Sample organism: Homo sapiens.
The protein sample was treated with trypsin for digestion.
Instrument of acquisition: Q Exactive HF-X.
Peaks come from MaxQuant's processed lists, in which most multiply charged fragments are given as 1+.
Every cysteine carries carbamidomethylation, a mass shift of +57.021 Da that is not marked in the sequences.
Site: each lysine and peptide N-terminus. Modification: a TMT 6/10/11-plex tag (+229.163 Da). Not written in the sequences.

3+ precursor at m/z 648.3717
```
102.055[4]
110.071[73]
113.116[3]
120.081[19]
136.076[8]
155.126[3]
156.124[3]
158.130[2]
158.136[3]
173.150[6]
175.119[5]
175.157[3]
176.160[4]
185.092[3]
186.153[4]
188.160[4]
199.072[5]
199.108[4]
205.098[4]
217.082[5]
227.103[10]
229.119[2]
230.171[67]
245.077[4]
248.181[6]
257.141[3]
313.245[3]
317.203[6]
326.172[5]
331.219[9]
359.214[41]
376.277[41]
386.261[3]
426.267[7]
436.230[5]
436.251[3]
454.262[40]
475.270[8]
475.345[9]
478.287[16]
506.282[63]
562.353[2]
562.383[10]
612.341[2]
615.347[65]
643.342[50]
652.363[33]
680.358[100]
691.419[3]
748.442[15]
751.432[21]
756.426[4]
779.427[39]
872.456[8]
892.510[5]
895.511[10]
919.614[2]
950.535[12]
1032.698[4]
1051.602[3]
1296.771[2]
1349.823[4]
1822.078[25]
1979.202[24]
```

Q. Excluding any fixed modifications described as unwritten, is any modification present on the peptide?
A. No, there is none to report.

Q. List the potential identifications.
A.
  SHPEVIGVFGESVK (prob. 99%)

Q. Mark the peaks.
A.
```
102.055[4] [E immonium]
110.071[73] [H immonium]
113.116[3] [unassigned]
120.081[19] [F immonium]
136.076[8] [unassigned]
155.126[3] [unassigned]
156.124[3] [unassigned]
158.130[2] [unassigned]
158.136[3] [unassigned]
173.150[6] [unassigned]
175.119[5] [unassigned]
175.157[3] [unassigned]
176.160[4] [unassigned]
185.092[3] [unassigned]
186.153[4] [unassigned]
188.160[4] [unassigned]
199.072[5] [internal ES-H2O]
199.108[4] [internal PE-CO]
205.098[4] [internal FG]
217.082[5] [internal ES]
227.103[10] [internal PE]
229.119[2] [internal EV]
230.171[67] [whole tag]
245.077[4] [unassigned]
248.181[6] [unassigned]
257.141[3] [unassigned]
313.245[3] [unassigned]
317.203[6] [b1]
326.172[5] [internal PEV]
331.219[9] [unassigned]
359.214[41] [unassigned]
376.277[41] [y1]
386.261[3] [unassigned]
426.267[7] [a2]
436.230[5] [unassigned]
436.251[3] [b2-H2O]
454.262[40] [b2]
475.270[8] [b7²⁺]
475.345[9] [y2]
478.287[16] [unassigned]
506.282[63] [unassigned]
562.353[2] [unassigned]
562.383[10] [y3]
612.341[2] [unassigned]
615.347[65] [unassigned]
643.342[50] [unassigned]
652.363[33] [a4]
680.358[100] [b4]
691.419[3] [y4]
748.442[15] [y5]
751.432[21] [a5]
756.426[4] [unassigned]
779.427[39] [b5]
872.456[8] [unassigned]
892.510[5] [b6]
895.511[10] [y6]
919.614[2] [unassigned]
950.535[12] [unassigned]
1032.698[4] [unassigned]
1051.602[3] [y8]
1296.771[2] [unassigned]
1349.823[4] [unassigned]
1822.078[25] [unassigned]
1979.202[24] [unassigned]
```

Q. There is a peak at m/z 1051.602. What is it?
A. The ion observed at m/z 1051.602 is y8. It represents the last 8 residues (GVFGESVK), charge 1+.

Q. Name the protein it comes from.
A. Mitochondrial import inner membrane translocase subunit Tim21 (TIMM21, Q9BVV7), residues 151 to 164.

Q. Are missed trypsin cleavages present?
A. Count: 0.